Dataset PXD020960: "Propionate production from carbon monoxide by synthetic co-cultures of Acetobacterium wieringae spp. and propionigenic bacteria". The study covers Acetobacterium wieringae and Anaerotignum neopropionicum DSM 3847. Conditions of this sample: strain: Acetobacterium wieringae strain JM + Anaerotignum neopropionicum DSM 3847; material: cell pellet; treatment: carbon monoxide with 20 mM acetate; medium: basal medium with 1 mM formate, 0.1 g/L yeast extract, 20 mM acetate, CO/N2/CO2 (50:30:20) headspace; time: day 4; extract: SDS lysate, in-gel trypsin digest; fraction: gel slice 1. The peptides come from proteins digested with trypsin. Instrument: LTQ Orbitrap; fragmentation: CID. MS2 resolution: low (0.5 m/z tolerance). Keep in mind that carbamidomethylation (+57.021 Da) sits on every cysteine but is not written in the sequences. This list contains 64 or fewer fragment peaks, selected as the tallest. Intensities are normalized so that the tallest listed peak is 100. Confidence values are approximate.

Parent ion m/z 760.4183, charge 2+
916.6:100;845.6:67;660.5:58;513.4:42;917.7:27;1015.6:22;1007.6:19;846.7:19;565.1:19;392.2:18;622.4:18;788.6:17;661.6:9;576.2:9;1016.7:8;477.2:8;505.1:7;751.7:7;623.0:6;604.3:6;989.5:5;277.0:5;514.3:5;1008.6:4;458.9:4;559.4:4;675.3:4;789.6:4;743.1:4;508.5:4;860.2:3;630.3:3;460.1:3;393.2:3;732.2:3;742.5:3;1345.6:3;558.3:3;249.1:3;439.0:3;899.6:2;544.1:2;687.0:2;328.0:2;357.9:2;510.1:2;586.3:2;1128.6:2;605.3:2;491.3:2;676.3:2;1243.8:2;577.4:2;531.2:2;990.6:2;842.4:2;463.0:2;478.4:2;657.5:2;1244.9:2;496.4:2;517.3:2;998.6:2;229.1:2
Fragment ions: 249.1 -> a2; 277.0 -> b2; 392.2 -> b3; 393.2 -> b3 isotope; 458.9 -> y8++; 477.2 -> a4; 505.1 -> b4; 508.5 -> y9++; 513.4 -> y4; 514.3 -> y4 isotope; 565.1 -> y10++; 576.2 -> a5; 586.3 -> b5-H2O; 604.3 -> b5; 605.3 -> b5 isotope; 622.4 -> y11++; 660.5 -> y5; 661.6 -> y5 isotope; 675.3 -> b6; 676.3 -> b6 isotope; 687.0 -> y12++; 788.6 -> y6; 789.6 -> y6 isotope; 845.6 -> y7; 846.7 -> y7 isotope; 899.6 -> y8-NH3; 916.6 -> y8; 917.7 -> y8 isotope; 989.5 -> b9-H2O; 1007.6 -> b9; 1008.6 -> b9 isotope; 1015.6 -> y9; 1016.7 -> y9 isotope; 1128.6 -> y10; 1243.8 -> y11; 1244.9 -> y11 isotope; 1345.6 -> b12
Best candidate: FEDLVAGKFPQLR 0.99
PTMs: none | Bonds covered: 10 of 12 | Taxon: Acetobacterium wieringae